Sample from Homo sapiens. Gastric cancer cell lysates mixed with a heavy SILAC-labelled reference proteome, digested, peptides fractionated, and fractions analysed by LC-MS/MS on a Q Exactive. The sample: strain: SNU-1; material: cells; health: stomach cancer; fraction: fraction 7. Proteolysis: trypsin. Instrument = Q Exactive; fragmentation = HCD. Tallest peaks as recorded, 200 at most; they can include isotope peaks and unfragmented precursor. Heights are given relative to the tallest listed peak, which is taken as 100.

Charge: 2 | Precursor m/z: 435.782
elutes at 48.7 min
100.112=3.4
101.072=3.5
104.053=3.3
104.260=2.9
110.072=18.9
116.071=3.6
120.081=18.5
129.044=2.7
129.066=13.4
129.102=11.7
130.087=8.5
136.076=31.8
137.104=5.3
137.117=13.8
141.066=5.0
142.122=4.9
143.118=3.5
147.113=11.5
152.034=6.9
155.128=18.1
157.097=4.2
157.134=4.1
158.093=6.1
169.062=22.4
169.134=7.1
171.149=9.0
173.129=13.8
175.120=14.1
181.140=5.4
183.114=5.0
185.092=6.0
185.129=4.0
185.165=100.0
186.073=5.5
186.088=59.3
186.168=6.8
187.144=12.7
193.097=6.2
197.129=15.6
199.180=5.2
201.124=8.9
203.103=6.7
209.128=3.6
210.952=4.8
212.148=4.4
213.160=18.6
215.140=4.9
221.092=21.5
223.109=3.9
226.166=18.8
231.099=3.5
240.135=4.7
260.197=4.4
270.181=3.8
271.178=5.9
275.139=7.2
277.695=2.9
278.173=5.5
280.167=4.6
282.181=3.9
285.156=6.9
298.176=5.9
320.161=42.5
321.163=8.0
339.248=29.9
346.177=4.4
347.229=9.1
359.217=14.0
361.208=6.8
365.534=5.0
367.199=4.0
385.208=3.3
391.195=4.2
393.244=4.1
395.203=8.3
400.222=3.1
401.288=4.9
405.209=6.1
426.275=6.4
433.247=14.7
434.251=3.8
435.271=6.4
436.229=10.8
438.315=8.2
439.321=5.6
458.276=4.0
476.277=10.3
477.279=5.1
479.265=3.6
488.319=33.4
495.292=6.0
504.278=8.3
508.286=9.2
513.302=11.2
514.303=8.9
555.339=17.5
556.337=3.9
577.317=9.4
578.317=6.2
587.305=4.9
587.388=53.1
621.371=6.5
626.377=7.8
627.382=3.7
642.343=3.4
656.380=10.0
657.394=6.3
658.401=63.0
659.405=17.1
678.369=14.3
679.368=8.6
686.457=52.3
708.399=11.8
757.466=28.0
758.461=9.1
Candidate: IVGYVLAK[Label:13C(6)15N(2)]
P(correct): 99%
Modifications: a heavy SILAC label on K8
Molecular formula: C36[13C]6H71N7[15N]2O10
Calculated mass: 869.5466 Da
Bond coverage: 7 of 7
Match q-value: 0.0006
What each peak is:
a2: 185.165
y6: 658.401
int. VGY: 320.161
imm Y: 136.076
y3: 339.248
y7: 757.466
y2: 226.166
b2: 213.160
y1: 155.128
y6 isotope: 659.405
b4: 433.247
y1-H2O: 137.117
y4: 438.315
int. VGY isotope: 321.163
a2 isotope: 186.168
b4 isotope: 434.251
b3: 270.181